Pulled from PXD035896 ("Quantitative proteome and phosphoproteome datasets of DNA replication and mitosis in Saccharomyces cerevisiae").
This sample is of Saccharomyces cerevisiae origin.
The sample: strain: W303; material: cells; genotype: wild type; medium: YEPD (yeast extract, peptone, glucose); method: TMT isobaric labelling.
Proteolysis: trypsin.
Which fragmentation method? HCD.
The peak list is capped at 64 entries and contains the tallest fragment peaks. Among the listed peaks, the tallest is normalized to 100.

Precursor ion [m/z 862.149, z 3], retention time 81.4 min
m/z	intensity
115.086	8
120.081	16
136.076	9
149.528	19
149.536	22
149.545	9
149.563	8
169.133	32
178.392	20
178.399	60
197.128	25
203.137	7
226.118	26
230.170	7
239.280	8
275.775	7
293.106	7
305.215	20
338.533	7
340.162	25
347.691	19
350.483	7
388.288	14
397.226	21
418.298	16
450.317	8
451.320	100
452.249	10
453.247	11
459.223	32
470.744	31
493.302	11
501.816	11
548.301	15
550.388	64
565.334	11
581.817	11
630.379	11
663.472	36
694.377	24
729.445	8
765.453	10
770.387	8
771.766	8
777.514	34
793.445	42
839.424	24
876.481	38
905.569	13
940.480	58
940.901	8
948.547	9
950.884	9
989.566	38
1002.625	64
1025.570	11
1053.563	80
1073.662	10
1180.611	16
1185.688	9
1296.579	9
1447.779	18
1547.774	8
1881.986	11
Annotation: 120.081 is imm. F, 169.133 is int. PV-CO, 197.128 is int. PV, 226.118 is int. PQ, 305.215 is whole tag, 340.162 is int. PQN, 451.320 is y1, 452.249 is b1, 453.247 is int. PQNL, 459.223 is int. PVFD, 493.302 is y6-NH3++, 501.816 is y6++, 550.388 is y2, 565.334 is b2, 630.379 is b3-CH4SO, 663.472 is y3, 694.377 is b3, 729.445 is b4-CH4SO, 765.453 is a4, 777.514 is y4, 793.445 is b4, 876.481 is b5-CH4SO, 905.569 is y5, 940.480 is b5, 989.566 is b6-CH4SO, 1002.625 is y6, 1025.570 is a6, 1053.563 is b6, 1073.662 is y7, 1185.688 is b8-CH4SO, 1447.779 is b10-CH4SO
Best candidate: (tmtpro)-M(ox)IEVM(ox)LPVFDAPQNLVK(tmtpro)
Confidence: 0.99
Mods: a TMTpro tag on the N-terminus, oxidation on M1, oxidation on M5 and a TMTpro tag on K17
Chemical formula: C105[13C]14H196N22[15N]4O32S2
Theoretical neutral mass: 2583.4301 Da
Bonds covered: 13 of 16
Protein: Pyruvate decarboxylase isozyme 2 (PDC5, P16467)
Organism: Saccharomyces cerevisiae